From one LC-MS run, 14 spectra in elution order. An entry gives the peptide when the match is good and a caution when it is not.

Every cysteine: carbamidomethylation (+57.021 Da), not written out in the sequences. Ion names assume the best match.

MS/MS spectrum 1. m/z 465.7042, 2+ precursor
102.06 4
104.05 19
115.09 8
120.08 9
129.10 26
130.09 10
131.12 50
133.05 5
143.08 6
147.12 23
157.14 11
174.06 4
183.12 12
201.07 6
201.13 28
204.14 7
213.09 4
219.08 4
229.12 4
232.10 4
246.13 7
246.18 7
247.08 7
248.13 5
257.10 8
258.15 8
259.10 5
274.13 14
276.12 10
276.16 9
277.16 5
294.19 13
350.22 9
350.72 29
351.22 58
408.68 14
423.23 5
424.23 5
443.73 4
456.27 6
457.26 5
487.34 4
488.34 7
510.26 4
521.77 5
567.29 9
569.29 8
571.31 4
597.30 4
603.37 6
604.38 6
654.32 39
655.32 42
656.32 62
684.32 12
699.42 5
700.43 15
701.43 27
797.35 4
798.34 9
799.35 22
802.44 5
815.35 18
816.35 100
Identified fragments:
- y1, 147.12
- y2, 294.19
- y4, 510.26
- y5, 597.30
- y6, 684.32
- b2, 247.08
- y1-H2O, 129.10
- y1-NH3, 130.09
- y2-NH3, 277.16
- a2, 219.08
- M immonium, 104.05
- F immonium, 120.08
Peptide call: MDSSTDFK, 90%
Intensity explained: 15%; Backbone bonds with an ion: 5 of 7

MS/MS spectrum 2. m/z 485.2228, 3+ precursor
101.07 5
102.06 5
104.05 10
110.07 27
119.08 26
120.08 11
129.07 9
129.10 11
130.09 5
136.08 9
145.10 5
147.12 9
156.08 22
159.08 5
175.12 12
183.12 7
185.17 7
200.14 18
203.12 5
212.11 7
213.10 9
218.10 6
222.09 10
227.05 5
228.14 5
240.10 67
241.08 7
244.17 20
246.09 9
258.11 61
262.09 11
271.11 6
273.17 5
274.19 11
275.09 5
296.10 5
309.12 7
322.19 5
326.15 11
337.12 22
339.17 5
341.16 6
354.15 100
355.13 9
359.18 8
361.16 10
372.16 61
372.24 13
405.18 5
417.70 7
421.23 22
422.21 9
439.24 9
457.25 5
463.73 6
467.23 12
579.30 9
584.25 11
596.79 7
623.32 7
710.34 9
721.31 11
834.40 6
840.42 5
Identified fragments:
- y1, 156.08
- y2, 213.10
- y4, 341.16
- y6, 584.25
- y7, 721.31
- y7^2, 361.16
- y8, 834.40
- y8^2, 417.70
- y11^2, 596.79
- b2, 262.09
- E immonium, 102.06
- M immonium, 104.05
- H immonium, 110.07
Peptide call: TCNMLLHNEGAGH, 90%
Intensity explained: 17%; Backbone bonds with an ion: 7 of 12

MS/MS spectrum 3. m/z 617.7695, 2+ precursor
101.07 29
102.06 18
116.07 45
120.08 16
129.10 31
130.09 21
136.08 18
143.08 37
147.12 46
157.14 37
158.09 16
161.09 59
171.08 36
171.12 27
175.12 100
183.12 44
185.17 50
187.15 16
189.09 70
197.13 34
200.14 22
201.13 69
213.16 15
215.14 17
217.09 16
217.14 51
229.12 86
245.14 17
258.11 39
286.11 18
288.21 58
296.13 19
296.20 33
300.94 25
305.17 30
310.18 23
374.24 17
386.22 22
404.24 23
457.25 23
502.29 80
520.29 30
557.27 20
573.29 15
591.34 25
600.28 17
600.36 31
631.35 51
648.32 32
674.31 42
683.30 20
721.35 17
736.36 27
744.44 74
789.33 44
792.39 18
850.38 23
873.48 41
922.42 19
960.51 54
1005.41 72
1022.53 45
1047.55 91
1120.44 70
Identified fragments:
- y1, 147.12
- y2, 310.18
- y3, 457.25
- y5, 674.31
- y6, 789.33
- y8, 1005.41
- y9, 1120.44
- b2, 229.12
- y1-H2O, 129.10
- y1-NH3, 130.09
- a2, 201.13
- E immonium, 102.06
- F immonium, 120.08
- Y immonium, 136.08
Peptide call: IDSEDGCFYK as its M+1 isotope, 99%
Intensity explained: 25%; Backbone bonds with an ion: 7 of 9

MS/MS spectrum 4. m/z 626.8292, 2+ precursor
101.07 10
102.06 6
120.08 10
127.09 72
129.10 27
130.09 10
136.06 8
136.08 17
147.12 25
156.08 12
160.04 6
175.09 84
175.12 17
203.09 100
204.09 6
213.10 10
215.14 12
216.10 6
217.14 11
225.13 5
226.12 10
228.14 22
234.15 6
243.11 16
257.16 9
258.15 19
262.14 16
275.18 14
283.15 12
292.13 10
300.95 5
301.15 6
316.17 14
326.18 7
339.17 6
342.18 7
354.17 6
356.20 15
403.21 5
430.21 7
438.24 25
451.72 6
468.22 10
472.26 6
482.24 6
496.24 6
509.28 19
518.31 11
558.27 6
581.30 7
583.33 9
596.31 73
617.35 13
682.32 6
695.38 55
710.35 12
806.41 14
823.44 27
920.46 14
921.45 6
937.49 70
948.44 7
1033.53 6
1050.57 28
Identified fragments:
- y1, 147.12
- y2, 234.15
- y5, 581.30
- y6, 710.35
- y1-NH3, 130.09
- y9-H2O^2, 496.24
- b2-H2O, 225.13
- b3-H2O, 354.17
- a1, 102.06
- a2, 215.14
Peptide call: ELEAVETVM[+15.9949]SK as its M+1 isotope, 30%; or FHSSVKEYQK, 10%

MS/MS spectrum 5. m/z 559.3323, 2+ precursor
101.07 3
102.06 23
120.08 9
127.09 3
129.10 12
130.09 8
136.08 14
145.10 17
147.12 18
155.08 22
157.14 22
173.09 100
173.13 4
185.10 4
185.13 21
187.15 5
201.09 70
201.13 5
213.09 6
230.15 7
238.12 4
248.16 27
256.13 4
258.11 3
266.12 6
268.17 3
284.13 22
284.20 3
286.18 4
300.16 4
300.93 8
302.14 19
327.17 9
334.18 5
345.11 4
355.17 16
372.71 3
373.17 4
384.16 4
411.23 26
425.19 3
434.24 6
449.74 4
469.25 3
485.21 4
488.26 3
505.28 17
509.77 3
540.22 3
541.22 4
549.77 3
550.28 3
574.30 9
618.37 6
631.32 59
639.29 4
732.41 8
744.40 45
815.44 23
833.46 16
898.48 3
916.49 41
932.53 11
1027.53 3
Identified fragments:
- y4, 434.24
- y5, 505.28
- y6, 618.37
- y7, 732.41
- y8, 833.46
- y9, 932.53
- b2, 185.13
- b3, 284.20
- y8-H2O, 815.44
- a2, 157.14
Peptide call: AIVTNIAGTTR as its M+1 isotope, 99%
Intensity explained: 16%; Backbone bonds with an ion: 6 of 10

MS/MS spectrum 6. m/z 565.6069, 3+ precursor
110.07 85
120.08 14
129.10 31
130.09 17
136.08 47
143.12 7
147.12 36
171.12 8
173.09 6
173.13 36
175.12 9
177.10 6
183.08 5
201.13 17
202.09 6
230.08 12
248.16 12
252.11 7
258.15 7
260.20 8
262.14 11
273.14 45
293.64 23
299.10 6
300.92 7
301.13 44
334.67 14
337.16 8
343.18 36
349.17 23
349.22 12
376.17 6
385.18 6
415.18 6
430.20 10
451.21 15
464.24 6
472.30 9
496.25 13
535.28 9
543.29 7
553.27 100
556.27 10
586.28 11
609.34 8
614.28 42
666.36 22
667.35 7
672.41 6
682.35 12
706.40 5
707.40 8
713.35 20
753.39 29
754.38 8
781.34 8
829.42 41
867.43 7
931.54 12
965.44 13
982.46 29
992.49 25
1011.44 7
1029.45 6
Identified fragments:
- y1, 147.12
- y2, 262.14
- y3, 349.17
- y4, 496.25
- y5, 553.27
- y6, 666.36
- y7, 753.39
- y8, 867.43
- y9, 982.46
- b3, 337.16
- b4, 451.21
- b5, 614.28
- b6, 713.35
- b9, 1029.45
- y1-H2O, 129.10
- y1-NH3, 130.09
- y9-NH3, 965.44
- b2-NH3, 183.08
- b9-H2O, 1011.44
- a5, 586.28
- internal LG-CO, 143.12
- internal LG, 171.12
- internal SL-CO, 173.13
- internal SL, 201.13
- internal NS, 202.09
- internal N[+0.9840]N, 230.08
- internal HN, 252.11
- internal SLG, 258.15
- internal HNY, 415.18
- H immonium, 110.07
- F immonium, 120.08
- Y immonium, 136.08
Peptide call: AQHNYVN[+0.9840]NSLGFSDK, 75%; or AQHNYVNN[+0.9840]SLGFSDK, 25%

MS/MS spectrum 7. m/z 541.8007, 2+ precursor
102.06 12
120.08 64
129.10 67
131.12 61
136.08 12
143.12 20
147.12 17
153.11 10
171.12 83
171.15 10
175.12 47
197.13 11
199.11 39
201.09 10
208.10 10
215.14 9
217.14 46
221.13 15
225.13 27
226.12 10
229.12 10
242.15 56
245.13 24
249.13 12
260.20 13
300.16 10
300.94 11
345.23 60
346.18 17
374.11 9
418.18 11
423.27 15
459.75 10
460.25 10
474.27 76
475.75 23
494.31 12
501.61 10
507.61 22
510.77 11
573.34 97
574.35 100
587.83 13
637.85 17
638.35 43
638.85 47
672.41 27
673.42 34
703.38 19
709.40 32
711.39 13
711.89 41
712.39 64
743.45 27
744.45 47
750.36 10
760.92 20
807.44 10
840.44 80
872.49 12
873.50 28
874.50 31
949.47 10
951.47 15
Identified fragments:
- y1, 147.12
- y2, 260.20
- y3, 423.27
- y4, 494.31
- y6, 709.40
- y7, 840.44
- b2, 242.15
- y1-H2O, 129.10
- y8-NH3, 951.47
- y8-H2O^2, 475.75
- b2-NH3, 225.13
- Y immonium, 136.08
Peptide call: LQMSQAYLK as its M+1 isotope, 99%
Intensity explained: 20%; Backbone bonds with an ion: 6 of 8

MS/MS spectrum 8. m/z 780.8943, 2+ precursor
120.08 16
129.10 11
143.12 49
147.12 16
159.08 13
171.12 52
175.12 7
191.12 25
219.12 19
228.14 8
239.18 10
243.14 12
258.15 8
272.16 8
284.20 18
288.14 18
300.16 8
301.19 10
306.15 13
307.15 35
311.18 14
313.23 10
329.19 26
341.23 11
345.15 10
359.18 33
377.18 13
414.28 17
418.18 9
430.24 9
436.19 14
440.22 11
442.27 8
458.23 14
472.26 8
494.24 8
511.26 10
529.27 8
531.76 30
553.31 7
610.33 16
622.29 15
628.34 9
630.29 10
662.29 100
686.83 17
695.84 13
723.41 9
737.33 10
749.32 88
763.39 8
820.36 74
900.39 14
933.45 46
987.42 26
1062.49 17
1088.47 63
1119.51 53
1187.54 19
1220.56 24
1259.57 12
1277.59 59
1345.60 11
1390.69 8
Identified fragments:
- y1, 147.12
- y2, 307.15
- y3, 436.19
- y5, 662.29
- y6, 749.32
- y7, 820.36
- y8, 933.45
- y9, 1062.49
- y10, 1119.51
- y11, 1220.56
- y12, 1277.59
- y13^2, 695.84
- b2, 171.12
- b3, 284.20
- b4, 341.23
- b5, 442.27
- b7, 628.34
- y1-H2O, 129.10
- y3-H2O, 418.18
- y12-H2O, 1259.57
- y12-H2O^2, 630.29
- y13-H2O^2, 686.83
- b7-H2O, 610.33
- b8-H2O, 723.41
- a2, 143.12
- a4, 313.23
- a5, 414.28
- internal GT, 159.08
- internal EL, 243.14
- internal IGT, 272.16
- internal GEL, 300.16
- internal IGTG, 329.19
- internal GTGE, 345.15
Peptide call: GIIGTGELASPEECK, 99%
Intensity explained: 65%; Backbone bonds with an ion: 12 of 14

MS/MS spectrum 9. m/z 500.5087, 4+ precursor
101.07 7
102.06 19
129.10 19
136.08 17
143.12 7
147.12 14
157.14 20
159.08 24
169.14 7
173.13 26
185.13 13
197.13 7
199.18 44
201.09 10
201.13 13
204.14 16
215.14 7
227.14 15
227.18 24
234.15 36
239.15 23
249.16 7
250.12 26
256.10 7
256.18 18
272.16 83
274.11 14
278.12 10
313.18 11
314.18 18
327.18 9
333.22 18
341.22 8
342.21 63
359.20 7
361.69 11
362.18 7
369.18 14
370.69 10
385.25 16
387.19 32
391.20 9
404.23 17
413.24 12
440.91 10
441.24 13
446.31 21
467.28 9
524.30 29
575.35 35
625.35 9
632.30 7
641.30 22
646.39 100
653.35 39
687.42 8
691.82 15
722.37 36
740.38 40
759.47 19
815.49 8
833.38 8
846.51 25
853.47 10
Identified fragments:
- y1, 147.12
- y2, 204.14
- y7, 833.38
- y11^2, 641.30
- y12^2, 691.82
- b2, 227.18
- b3, 341.22
- b7, 815.49
- y1-H2O, 129.10
- y11-H2O^2, 632.30
- a2, 199.18
- Y immonium, 136.08
Peptide call: LLNYITPDHVHVMM[+15.9949]N[+0.9840]GK, 40%; or LLNYITPDHVHVM[+15.9949]MN[+0.9840]GK, 40%

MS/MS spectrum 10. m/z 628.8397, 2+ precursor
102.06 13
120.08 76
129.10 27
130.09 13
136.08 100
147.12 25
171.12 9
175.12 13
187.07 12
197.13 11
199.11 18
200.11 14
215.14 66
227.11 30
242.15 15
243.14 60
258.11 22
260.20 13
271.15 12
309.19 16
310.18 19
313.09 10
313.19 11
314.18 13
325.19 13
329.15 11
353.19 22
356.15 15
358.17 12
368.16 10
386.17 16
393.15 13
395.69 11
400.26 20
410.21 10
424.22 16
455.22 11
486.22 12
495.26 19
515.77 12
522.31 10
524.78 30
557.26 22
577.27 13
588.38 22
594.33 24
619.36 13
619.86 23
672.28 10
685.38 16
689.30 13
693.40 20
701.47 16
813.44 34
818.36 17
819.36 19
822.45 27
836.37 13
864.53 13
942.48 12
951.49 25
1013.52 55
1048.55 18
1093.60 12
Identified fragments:
- y1, 147.12
- y2, 260.20
- y5, 588.38
- y6, 701.47
- y7, 864.53
- y9, 1093.60
- b3, 393.15
- y1-H2O, 129.10
- y1-NH3, 130.09
- Y immonium, 136.08
Peptide call: YN[+0.9840]NYITQVIK, 75%; or YNN[+0.9840]YITQVIK, 15%

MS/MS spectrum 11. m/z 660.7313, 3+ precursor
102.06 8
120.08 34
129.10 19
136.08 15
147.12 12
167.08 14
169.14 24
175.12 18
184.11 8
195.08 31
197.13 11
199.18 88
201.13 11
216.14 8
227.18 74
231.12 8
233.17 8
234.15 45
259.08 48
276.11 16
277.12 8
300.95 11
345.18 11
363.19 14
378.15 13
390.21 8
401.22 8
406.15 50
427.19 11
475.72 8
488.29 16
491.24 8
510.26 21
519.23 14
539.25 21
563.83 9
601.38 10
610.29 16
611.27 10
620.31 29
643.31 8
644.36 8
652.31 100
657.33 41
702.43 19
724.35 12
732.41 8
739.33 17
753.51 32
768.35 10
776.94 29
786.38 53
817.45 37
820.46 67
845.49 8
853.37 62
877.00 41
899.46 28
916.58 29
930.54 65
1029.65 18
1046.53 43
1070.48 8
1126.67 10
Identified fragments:
- y1, 175.12
- y7, 753.51
- y8, 916.58
- y16^2, 776.94
- y17^2, 820.46
- y18^2, 877.00
- b2, 227.18
- a2, 199.18
- Y immonium, 136.08
Peptide call: LLISGGGTGGHIYPALALIR as its M+1 isotope, 90%
Intensity explained: 25%; Backbone bonds with an ion: 6 of 19

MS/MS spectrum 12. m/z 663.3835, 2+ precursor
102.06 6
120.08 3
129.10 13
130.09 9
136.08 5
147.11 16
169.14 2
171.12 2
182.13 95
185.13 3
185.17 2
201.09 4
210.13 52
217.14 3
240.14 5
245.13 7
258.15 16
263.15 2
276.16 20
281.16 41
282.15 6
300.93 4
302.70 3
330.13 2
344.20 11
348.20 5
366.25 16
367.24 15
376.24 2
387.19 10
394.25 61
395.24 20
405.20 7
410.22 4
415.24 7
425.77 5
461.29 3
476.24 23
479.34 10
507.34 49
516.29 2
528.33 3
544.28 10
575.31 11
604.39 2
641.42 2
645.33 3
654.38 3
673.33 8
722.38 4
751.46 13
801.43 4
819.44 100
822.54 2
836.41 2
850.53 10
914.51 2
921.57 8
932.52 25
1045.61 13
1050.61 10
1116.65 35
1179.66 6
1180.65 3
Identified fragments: none made
Peptide call: no reliable match

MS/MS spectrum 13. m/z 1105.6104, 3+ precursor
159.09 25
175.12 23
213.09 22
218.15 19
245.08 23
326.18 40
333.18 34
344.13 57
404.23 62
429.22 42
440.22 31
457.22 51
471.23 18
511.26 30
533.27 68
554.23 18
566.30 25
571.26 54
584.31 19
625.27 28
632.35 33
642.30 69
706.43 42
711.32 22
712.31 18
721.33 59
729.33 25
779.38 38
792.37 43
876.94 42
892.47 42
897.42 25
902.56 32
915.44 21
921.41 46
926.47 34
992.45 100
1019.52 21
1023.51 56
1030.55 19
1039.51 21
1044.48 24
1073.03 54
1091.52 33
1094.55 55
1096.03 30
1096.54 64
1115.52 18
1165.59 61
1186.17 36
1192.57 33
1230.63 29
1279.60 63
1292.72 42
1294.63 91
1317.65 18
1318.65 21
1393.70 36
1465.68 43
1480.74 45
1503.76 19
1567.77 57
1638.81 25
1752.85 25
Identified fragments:
- y2, 218.15
- y25^2, 1292.72
- b5-H2O, 471.23
- b6-H2O, 584.31
- b9-NH3, 926.47
Peptide call: ATQTSLQNVATQLSAAQTALGQLDTLKENVAK as its M+1 isotope, 45%

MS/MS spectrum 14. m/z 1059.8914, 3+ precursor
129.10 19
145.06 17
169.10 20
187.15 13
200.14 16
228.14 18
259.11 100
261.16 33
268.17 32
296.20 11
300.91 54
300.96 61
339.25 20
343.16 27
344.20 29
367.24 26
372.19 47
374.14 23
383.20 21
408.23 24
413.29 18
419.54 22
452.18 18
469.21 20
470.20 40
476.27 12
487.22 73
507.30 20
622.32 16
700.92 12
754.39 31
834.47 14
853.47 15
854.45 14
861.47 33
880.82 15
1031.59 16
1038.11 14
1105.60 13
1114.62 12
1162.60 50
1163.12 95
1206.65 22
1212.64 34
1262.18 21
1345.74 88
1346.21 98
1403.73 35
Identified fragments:
- y2, 261.16
- y3, 408.23
- y4, 507.30
- y5, 622.32
- y7, 834.47
- y10, 1105.60
- y11, 1206.65
- y20^2, 1163.12
- y21^2, 1212.64
- y22^2, 1262.18
- y24^2, 1346.21
- y25^2, 1403.73
- b2, 145.06
- b3, 259.11
- b4, 372.19
- b5, 487.22
- b8, 754.39
- b9, 853.47
- y1-H2O, 129.10
- b5-H2O, 469.21
- b5-NH3, 470.20
- a4, 344.20
- internal PA, 169.10
- internal NL-CO, 200.14
- internal NL, 228.14
- internal PAV, 268.17
- internal VVP, 296.20
- internal NLD, 343.16
- internal PAVV, 367.24
- internal DPAV, 383.20
Peptide call: SGNLDPAVVPYLMEKEN[+0.9840]LTAAEVIDVFNK, 75%

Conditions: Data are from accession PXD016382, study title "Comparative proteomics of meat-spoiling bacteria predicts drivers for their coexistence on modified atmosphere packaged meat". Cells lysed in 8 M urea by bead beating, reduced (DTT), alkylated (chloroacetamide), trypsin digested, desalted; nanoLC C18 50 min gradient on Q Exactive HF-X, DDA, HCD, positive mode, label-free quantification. Sample details: material: bacterial cells; medium: meat simulation medium; time: exponential growth phase. The peptides come from proteins digested with trypsin. The mass spectrometer used was Q Exactive HF-X, with HCD as the fragmentation method.